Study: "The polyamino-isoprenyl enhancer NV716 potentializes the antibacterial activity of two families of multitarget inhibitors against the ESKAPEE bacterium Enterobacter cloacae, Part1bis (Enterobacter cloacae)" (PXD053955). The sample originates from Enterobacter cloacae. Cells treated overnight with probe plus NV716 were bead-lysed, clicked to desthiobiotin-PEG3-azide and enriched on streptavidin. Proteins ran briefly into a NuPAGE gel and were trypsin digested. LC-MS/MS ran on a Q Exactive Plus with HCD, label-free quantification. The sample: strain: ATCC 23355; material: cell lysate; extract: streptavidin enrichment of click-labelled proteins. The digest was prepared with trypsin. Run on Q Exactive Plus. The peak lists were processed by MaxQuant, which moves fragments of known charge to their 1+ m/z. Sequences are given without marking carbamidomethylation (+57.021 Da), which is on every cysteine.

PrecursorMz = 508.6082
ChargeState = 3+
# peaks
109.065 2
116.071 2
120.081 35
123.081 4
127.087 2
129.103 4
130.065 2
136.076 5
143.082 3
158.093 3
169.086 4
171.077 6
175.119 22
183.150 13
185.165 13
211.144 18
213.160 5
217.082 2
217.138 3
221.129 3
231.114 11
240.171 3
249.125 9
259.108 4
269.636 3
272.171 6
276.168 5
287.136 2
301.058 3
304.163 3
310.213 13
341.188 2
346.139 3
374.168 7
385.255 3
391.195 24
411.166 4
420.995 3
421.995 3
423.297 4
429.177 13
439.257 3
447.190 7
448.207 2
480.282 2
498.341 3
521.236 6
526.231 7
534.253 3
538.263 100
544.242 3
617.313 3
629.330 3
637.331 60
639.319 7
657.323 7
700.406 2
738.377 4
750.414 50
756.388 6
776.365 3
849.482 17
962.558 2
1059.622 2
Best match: EFSTPLVLVFSER (0.99)
Monoisotopic mass: 1522.8031 Da; Bond coverage: 9 of 12; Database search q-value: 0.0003; Order taken from the database: E1-T4
Fragment annotation: immonium F = 120.08; y1-NH3 = 158.09; y1 = 175.12; PL-CO internal = 183.15; LV-CO internal = 185.17; PL internal = 211.14; LV internal = 213.16; SE internal = 217.08; a2 = 249.13; b2-H2O = 259.11; y4^2 = 269.64; y2-NH3 = 287.14; y2 = 304.16; PLV internal = 310.21; b3-H2O = 346.14; y3-NH3 = 374.17; y3 = 391.20; PLVL internal = 423.30; b4-H2O = 447.19; y4-NH3 = 521.24; y4 = 538.26; b5-H2O = 544.24; y5 = 637.33; b6-H2O = 657.32; y6 = 750.41; b7-H2O = 756.39; y7 = 849.48; y8 = 962.56; y9 = 1059.62